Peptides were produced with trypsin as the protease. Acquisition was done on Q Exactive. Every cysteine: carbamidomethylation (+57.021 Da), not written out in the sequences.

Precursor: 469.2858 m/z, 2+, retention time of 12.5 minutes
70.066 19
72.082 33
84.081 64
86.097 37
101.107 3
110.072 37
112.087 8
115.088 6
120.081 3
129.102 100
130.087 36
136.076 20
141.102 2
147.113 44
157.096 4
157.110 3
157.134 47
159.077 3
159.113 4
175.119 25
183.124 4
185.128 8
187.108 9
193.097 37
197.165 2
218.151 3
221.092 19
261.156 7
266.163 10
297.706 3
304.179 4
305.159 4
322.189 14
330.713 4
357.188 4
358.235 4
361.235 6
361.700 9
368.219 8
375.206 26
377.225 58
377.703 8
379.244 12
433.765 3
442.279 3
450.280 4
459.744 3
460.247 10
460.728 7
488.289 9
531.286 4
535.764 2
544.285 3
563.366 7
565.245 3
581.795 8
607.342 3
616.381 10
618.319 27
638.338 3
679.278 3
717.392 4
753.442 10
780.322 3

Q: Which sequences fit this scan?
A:
#1 AIHKLPMK: 0.99

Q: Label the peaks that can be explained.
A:
imm. P: 70.066
imm. K-NH3: 84.081
imm. L/I: 86.097
imm. K: 101.107
imm. H: 110.072
y1-H2O: 129.102
y1-NH3: 130.087
y1: 147.113
a2: 157.134
b2: 185.128
internal-HK: 266.163
b3-H2O: 304.179
b3: 322.189
b6(2+): 330.713
y3: 375.206
y6(2+): 377.225
internal-IHK: 379.244
y7(2+): 433.765
b4: 450.280
y4: 488.289
b5: 563.366
y5: 616.381
y6: 753.442

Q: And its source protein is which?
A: Large ribosomal subunit protein uL16 (rplP, Q0RRR4), residues 121 to 128.

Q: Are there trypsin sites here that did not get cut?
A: Missed cleavages: 1; C-terminal to K4.